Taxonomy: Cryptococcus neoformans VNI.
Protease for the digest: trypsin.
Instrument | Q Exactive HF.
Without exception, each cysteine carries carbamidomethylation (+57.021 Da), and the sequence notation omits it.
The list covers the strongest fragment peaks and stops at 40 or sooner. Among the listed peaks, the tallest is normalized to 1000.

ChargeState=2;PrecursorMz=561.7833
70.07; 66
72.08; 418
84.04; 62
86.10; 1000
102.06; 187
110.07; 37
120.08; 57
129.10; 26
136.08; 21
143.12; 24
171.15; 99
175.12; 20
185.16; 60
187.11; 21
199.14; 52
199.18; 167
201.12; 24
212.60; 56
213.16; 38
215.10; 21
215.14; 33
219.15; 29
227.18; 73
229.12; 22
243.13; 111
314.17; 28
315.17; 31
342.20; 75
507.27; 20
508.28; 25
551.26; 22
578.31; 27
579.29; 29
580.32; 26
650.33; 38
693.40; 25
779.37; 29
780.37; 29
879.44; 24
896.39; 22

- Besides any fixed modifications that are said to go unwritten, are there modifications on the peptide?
  No, there is none to report.

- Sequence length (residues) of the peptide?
  The peptide has 10 residues.

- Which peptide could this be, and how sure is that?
  LLDMAFDAAR
ID confidence: firm
Lower-ranked matches: none close

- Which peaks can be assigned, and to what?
  m/z 86.10: immonium L/I
m/z 120.08: immonium F
m/z 175.12: y1
m/z 199.18: a2
m/z 201.12: int(LD-CO)
m/z 227.18: b2
m/z 229.12: int(LD)
m/z 342.20: b3
m/z 579.29: y5
m/z 650.33: y6
m/z 896.39: y8

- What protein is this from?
  Uncharacterized protein (CNAG_05226, J9VM32), residues 296 to 305.

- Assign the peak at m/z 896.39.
  m/z 896.39 represents y8, namely the last 8 residues (DMAFDAAR), charge 1+.